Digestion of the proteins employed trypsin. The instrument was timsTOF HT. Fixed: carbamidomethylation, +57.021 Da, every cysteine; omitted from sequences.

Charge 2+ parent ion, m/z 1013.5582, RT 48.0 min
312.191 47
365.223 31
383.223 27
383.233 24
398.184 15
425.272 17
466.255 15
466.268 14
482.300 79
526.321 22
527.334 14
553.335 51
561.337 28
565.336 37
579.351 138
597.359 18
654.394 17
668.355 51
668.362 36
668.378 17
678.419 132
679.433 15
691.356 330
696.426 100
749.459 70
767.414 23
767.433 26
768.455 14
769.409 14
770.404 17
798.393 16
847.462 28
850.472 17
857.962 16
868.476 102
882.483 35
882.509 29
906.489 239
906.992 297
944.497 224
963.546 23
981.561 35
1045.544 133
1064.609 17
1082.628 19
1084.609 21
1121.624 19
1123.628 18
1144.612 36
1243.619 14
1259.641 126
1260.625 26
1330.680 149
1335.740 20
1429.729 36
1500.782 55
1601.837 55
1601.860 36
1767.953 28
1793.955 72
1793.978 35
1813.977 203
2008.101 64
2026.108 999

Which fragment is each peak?
691.36 y5; 944.50 y8; 1045.54 y9; 1144.61 y10; 1259.64 y11; 1330.68 y12; 1429.73 y13; 1500.78 y14; 1601.84 y15; 857.96 y16 2+; 906.49 y17 2+; 312.19 b3; 425.27 b4; 526.32 b5; 597.36 b6; 696.43 b7; 882.48 b9; 981.56 b10; 1335.74 b14; 1793.96 y17-H2O; 579.35 b6-H2O; 678.42 b7-H2O; 749.46 b8-H2O; 963.55 b10-H2O; 1064.61 b11-H2O; 2026.11 parent; 398.18 int PYH; 482.30 int PLTAV; 553.34 int PLTAVA; 906.99 y17 2+ isotope

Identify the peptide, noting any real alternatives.
- TIPLTAVADVTPGVPYHFK, probability 0.99

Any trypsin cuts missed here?
Count: 0.

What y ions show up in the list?
y5, y8, y9, y10, y11, y12, y13, y14, y15, y16 and y17.

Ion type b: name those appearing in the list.
b3, b4, b5, b6, b7, b9, b10 and b14.

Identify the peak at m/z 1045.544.
The peak at m/z 1045.544 is the ion y9, which here means the last 9 residues (TPGVPYHFK), charge 1+.